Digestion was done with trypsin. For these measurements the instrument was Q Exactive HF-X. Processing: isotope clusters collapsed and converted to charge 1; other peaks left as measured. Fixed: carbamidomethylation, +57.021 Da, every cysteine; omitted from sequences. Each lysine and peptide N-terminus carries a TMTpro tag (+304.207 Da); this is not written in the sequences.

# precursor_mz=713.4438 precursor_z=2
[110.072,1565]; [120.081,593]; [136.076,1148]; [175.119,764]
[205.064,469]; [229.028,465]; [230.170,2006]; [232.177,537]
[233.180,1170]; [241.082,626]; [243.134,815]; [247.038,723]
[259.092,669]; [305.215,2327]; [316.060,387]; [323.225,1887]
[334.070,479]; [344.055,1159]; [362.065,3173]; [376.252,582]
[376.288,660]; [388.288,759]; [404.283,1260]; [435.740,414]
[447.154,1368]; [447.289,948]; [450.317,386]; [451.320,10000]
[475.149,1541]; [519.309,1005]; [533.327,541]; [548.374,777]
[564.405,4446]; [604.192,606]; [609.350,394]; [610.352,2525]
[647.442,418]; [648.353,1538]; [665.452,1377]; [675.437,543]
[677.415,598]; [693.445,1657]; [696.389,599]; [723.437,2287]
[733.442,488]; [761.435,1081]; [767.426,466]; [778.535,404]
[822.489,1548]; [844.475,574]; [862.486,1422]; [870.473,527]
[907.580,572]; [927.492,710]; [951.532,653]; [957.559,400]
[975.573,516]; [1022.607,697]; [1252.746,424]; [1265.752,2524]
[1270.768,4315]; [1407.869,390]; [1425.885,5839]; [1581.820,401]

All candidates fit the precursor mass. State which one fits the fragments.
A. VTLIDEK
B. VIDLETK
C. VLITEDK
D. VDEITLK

Best fit: D

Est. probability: 99%
Peak labels: 305.215: whole tag, 376.288: a1, 404.283: b1, 451.320: y1, 519.309: b2, 564.405: y2, 647.442: y3-H2O, 648.353: b3, 665.452: y3, 733.442: a4, 761.435: b4, 778.535: y4, 844.475: b5-H2O, 862.486: b5, 907.580: y5, 957.559: b6-H2O, 975.573: b6, 1022.607: y6, 1425.885: precursor